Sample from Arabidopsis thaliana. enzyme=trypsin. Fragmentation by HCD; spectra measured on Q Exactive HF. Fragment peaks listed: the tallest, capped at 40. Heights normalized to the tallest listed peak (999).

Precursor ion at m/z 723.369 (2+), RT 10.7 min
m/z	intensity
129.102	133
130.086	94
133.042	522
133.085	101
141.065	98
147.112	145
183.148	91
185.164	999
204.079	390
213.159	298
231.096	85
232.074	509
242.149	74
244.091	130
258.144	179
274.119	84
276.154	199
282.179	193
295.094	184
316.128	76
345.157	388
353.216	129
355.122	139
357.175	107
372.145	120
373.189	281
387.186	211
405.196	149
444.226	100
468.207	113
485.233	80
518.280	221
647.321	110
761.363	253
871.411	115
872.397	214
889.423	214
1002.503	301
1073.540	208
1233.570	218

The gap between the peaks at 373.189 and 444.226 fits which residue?
Gap of 71.037 observed, consistent with residue mass 71.037 for alanine (A).

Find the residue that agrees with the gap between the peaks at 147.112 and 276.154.
Observed difference: 129.042. Matching residue: glutamate (E). Residue mass: 129.043.

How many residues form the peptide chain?
12 residues.

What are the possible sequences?
VIC[+57.0215]AIQNELEEK (very strong)

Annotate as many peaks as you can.
185.164  a2
133.042  C(cam) immonium
232.074  int(C[+57.0215]A)
204.079  int(C[+57.0215]A-CO)
345.157  int(IC[+57.0215]A)
1002.503  y8
213.159  b2
373.189  b3
761.363  y6
518.280  y4
1233.570  y10
872.397  y7-NH3
889.423  y7
387.186  y3-H2O
1073.540  y9
276.154  y2
258.144  y2-H2O
405.196  y3
147.112  y1
129.102  y1-H2O
244.091  int(NE)
871.411  y7-H2O
647.321  y5
357.175  int(NEL)
444.226  b4
130.086  y1-NH3
274.119  int(IC[+57.0215])
485.233  int(IQNE)
242.149  int(IQ)